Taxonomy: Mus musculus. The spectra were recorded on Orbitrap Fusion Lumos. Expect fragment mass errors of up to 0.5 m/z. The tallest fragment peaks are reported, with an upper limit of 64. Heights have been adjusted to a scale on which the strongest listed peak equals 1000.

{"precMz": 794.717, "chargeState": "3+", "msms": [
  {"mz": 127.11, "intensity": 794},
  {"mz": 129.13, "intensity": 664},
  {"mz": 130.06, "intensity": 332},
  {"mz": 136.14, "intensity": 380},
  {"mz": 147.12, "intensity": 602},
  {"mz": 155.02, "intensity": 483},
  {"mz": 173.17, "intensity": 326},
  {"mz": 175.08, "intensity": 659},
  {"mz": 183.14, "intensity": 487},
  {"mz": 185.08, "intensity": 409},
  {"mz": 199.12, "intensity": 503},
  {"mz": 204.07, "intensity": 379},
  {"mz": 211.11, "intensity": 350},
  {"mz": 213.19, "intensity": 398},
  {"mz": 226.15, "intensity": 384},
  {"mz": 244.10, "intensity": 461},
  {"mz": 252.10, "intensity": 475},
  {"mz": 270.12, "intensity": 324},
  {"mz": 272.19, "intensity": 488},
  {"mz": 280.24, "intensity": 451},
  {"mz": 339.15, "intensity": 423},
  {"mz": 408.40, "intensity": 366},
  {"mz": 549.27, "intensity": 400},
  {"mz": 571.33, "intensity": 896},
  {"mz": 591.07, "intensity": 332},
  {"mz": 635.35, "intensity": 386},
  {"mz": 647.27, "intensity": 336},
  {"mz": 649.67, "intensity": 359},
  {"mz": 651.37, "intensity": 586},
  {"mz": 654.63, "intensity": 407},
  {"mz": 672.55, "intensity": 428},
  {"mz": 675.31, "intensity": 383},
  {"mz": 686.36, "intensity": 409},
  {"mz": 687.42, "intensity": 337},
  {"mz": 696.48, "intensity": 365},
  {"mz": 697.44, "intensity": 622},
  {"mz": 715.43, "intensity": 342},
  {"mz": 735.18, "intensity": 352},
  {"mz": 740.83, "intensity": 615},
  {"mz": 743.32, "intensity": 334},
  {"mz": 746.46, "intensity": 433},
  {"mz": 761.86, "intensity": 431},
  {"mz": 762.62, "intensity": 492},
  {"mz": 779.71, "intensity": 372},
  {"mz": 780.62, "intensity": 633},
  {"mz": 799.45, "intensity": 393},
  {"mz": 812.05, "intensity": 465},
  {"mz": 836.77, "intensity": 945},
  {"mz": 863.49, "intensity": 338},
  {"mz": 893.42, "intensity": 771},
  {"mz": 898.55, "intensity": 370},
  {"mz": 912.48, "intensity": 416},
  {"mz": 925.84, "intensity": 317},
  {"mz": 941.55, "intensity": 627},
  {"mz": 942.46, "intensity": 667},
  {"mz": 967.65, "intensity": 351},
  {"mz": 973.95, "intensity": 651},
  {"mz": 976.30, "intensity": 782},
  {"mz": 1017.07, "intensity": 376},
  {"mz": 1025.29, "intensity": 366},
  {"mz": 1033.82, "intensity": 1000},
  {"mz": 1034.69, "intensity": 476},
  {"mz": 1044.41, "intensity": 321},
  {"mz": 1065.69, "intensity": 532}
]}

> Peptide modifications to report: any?
Yes. The peptide carries the following: phosphorylation on S4 and oxidation on M19.

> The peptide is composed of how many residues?
20 residues.

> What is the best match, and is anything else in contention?
GPDS[+79.9663]PLLQRPQHLIDQGQM[+15.9949]R
Estimated probability: 99%
Alternative assignments: n/a

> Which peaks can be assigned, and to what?
a(2) 127.11; b(2) 155.02; y(1) 175.08; b(3) 270.12; b(6)-H3PO4 549.27; b(10)^2 571.33; y(5) or b(11)^2 635.35; b(6) 647.27; y(13)^2 812.05; y(7) 863.49; y(16)^2 973.95; y(8) 976.30; b(9) 1044.41